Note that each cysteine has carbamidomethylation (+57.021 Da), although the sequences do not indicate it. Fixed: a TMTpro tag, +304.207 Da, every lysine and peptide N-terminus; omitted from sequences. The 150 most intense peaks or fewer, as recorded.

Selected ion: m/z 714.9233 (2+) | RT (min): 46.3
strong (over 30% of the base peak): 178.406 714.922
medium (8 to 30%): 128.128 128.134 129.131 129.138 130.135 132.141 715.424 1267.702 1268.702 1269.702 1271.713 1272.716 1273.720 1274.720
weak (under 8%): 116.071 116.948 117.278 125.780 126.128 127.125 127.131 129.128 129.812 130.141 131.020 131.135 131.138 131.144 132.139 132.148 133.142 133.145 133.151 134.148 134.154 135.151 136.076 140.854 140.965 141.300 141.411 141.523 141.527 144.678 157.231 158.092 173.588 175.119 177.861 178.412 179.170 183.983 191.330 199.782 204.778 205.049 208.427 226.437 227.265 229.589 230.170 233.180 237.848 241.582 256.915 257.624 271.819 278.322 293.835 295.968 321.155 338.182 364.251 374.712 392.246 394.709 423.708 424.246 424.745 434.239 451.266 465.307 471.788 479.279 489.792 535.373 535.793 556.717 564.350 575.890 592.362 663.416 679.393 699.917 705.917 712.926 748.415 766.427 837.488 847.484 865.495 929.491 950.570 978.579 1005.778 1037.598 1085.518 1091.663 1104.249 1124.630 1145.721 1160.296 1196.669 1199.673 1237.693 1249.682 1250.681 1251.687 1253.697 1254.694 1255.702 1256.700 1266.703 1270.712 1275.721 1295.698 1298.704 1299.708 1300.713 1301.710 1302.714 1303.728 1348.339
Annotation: 175.119 y1 +R | 338.182 y2 +Y | 451.266 y3 +L | 564.350 y4 +L | 663.416 y5 +V | 837.488 y7 +SS | 950.570 y8 +L | 1037.598 y9 +S | 392.246 b1 +S | 479.279 b2 +S | 592.362 b3 +L | 679.393 b4 +S | 766.427 b5 +S | 865.495 b6 +V | 978.579 b7 +L | 1091.663 b8 +L | 158.092 y1-NH3 | 321.155 y2-NH3 | 434.239 y3-NH3 | 748.415 b5-H2O | 847.484 b6-H2O | 364.251 a1 | 705.917 prec-H2O²⁺ | 714.922 prec²⁺ | 136.076 imm. Y | 126.128 tag reporter | 127.125 tag reporter | 127.131 tag reporter | 128.128 tag reporter | 128.134 tag reporter | 129.128 tag reporter | 129.131 tag reporter | 129.138 tag reporter | 130.135 tag reporter | 130.141 tag reporter | 131.135 tag reporter | 131.138 tag reporter | 131.144 tag reporter | 132.139 tag reporter | 132.141 tag reporter | 132.148 tag reporter | 133.142 tag reporter | 133.145 tag reporter | 133.151 tag reporter | 134.148 tag reporter | 134.154 tag reporter | 135.151 tag reporter | 715.424 prec²⁺ isotope
Proposed peptide: SSLSSVLLYR
Match confidence: near certain, 99%
Monoisotopic mass: 1427.8309 Da | Mass error: +0.8 ppm | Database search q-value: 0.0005 | From protein: Serine/threonine-protein kinase 11-interacting protein (STK11IP, Q8N1F8) | Protein positions: 1017-1026 | Neutral mass: 1427.832 Da

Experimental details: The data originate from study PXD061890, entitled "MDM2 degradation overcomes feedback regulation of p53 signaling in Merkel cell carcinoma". The biological material was derived from Homo sapiens. The study tests whether degrading MDM2 (KTX-049, KT-253) activates p53 more potently than inhibiting it (DS-3032) in Merkel cell carcinoma. In this dataset, virus-positive MCC cell lines MKL-1 and WaGa were treated in triplicate with DMSO, KTX-049 or DS-3032 for 1 or 24 h. Their proteomes were profiled by TMT multiplexing, with each run being one fraction of a cell-line plex. Protease: trypsin. Tandem mass spectra were obtained on Orbitrap Fusion Lumos by means of HCD fragmentation.